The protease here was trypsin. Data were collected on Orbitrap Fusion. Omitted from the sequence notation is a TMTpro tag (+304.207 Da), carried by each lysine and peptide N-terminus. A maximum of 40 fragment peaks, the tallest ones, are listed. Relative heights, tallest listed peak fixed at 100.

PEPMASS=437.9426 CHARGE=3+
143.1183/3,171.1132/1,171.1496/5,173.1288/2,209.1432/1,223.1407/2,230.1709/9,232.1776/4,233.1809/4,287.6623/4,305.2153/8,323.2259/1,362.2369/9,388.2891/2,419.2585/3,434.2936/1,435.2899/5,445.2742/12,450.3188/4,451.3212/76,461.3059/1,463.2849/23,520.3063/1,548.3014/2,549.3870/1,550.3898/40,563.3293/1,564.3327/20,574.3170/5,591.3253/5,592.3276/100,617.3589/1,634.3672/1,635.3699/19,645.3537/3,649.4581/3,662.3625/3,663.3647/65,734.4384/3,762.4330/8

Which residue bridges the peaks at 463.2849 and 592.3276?
Peak-to-peak difference 129.0427; matches glutamate (E), residue mass 129.0426.

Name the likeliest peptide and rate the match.
GTEAVVK
Estimated confidence: 0.99
Could also be: nothing close

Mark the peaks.
592.33 b(3), 451.32 y(1), 663.36 b(4), 550.39 y(2), 463.28 b(2), 564.33 a(3), 635.37 a(4), 445.27 b(2)-H2O, 362.24 b(1), 305.22 tag ion, 762.43 b(5), 574.32 b(3)-H2O, 435.29 a(2), 143.12 int AV-CO, 734.44 a(5), 649.46 y(3), 645.35 b(4)-H2O, 171.11 int AV, 434.29 y(1)-NH3

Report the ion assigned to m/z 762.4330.
Ion b(5) is the peak at m/z 762.4330: the first 5 residues (GTEAV), charge 1+.

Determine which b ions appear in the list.
b1, b2, b3, b4 and b5.